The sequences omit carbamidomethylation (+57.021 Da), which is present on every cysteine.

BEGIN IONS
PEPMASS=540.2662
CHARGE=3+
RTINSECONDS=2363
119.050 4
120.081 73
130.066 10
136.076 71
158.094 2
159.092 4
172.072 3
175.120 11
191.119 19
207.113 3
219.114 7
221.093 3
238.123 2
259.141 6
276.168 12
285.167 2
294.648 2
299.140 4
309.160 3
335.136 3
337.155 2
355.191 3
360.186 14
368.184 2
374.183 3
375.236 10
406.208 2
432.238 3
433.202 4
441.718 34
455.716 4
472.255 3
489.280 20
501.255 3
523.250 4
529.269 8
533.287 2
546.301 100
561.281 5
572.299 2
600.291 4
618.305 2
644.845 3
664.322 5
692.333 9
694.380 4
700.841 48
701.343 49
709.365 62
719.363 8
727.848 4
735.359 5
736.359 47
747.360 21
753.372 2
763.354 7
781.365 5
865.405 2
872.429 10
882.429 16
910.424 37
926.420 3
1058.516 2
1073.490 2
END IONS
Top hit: FAGREWYYGNVTR, 99%
Modifications: none | Elemental formula: C75H103N21O20 | Precursor mass error: +4.9 ppm | Matched intensity: 83% | Taxon: Homo sapiens
Marked peaks:
  120.081 immonium F
  136.076 immonium Y
  158.094 y1-NH3
  159.092 immonium W
  172.072 internal-GN
  175.120 y1
  191.119 a2
  219.114 b2
  221.093 internal-YG
  259.141 y2-NH3
  276.168 y2
  285.167 internal-AGR
  335.136 internal-YGN
  374.183 b6²⁺
  375.236 y3
  432.238 b4
  455.716 b7²⁺
  472.255 y4-NH3
  489.280 y4
  529.269 y5-NH3
  533.287 a5
  546.301 y5
  561.281 b5
  692.333 y6-NH3
  700.841 y11²⁺
  701.343 y11²⁺+i
  709.365 y6
  719.363 a6
  727.848 y12-NH3²⁺
  736.359 y12²⁺
  747.360 b6
  872.429 y7
  882.429 a7
  910.424 b7
  1058.516 y8
  1073.490 b8

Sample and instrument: Biological source: Homo sapiens. The enzyme used for digestion was trypsin. Precursor fragmentation: HCD.